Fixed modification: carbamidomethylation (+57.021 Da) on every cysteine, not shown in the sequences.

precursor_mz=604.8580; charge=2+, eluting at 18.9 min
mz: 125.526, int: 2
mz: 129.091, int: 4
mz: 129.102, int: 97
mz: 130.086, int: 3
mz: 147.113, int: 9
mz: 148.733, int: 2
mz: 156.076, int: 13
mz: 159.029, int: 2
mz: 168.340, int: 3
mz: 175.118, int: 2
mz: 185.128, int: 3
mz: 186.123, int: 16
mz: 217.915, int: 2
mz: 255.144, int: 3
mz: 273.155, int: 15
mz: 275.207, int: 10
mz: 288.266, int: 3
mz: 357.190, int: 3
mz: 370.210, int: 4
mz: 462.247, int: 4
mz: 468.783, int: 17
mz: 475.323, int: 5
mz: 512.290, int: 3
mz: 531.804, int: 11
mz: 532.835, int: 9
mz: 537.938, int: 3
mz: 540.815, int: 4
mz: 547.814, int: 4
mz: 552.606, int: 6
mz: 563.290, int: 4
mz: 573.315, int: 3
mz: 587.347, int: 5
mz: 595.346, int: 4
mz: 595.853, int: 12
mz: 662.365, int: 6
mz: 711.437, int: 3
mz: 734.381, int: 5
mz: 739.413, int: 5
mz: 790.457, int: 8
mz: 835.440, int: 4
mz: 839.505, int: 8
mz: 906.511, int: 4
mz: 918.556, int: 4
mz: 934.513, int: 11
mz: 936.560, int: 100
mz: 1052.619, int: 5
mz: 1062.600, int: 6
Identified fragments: 147.113 y1, 275.207 y2, 475.323 y4, 711.437 y6, 839.505 y8, 936.560 y9, 468.783 y9++, 532.835 y10++, 273.155 b3, 370.210 b4, 734.381 b8, 835.440 b9, 934.513 b10, 1062.600 b11, 531.804 b11++, 129.102 y1-H2O, 130.086 y1-NH3, 918.556 y9-H2O, 255.144 b3-H2O, 906.511 a10, 595.853 prec-H2O++, 186.123 GK internal, 462.247 PGAHV internal, 563.290 PGAHVT internal
Call: SGKPGAHVTVKK
How sure: 99%
Calculated monoisotopic mass: 1207.7037 Da
Backbone bonds with an ion: 8 of 11
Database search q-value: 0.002
Organism: Homo sapiens
Specificity: one end was not made by the enzyme
Stretches of unproven order: S1-G2, G5-A6, H7-V8

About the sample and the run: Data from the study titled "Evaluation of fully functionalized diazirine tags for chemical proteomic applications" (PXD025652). Sampled organism(s): Homo sapiens. Photo-affinity labeling with fully functionalized diazirine tags was used to compare the proteins captured by different tags and probes in human cells. Labeled proteins were enriched on streptavidin and quantified by TMT 10-plex proteomics. Protease used: trypsin. Mass spectrometer: Orbitrap Fusion Lumos. Fragmentation method: HCD.